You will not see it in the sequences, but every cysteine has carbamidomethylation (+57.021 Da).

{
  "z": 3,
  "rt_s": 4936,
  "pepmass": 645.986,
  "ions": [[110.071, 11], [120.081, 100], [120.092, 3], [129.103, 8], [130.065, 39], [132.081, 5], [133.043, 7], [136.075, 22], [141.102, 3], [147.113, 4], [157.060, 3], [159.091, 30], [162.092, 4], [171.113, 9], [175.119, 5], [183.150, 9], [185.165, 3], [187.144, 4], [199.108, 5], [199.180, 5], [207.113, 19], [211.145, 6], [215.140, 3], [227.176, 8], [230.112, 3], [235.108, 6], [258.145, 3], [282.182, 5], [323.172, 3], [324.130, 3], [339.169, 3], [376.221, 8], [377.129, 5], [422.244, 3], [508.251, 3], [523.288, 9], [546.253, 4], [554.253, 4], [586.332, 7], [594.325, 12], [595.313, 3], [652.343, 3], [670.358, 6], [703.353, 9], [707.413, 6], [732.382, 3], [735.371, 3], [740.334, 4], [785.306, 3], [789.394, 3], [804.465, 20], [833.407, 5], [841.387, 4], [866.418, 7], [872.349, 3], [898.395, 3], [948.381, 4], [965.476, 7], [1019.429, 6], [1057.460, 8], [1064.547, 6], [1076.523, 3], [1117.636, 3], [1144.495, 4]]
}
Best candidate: FSCMVGHEALPLAFTQK - firm, 99%
Monoisotopic mass: 1934.9383 Da
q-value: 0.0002
Cleavage: one end was not made by the enzyme
Annotated peaks:
m/z 147.113: y1 +K
m/z 376.221: y3 +TQ
m/z 523.288: y4 +F
m/z 594.325: y5 +A
m/z 707.413: y6 +L
m/z 804.465: y7 +P
m/z 1117.636: y10 +EAL
m/z 235.108: b2 +FS
m/z 948.381: b8
m/z 129.103: y1-18
m/z 258.145: y2-17
m/z 377.129: b3-18
m/z 207.113: a2
m/z 183.150: int LP-28
m/z 211.145: int LP
m/z 282.182: int ALP
m/z 324.130: int GHE
m/z 110.071: imm(H)
m/z 120.081: imm(F)
m/z 133.043: imm(C(cam))

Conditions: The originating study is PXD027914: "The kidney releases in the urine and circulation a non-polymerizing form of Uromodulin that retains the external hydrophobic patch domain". Sample origin: Homo sapiens. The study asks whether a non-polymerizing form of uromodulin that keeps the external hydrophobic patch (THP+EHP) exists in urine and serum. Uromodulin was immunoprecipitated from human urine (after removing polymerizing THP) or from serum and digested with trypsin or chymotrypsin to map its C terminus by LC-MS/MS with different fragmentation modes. Sample details: material: urine; method: Orbitrap Exploris 480, FAIMS 3 compensation voltages, 180 min gradient. Protease used: trypsin. Dissociation method: HCD.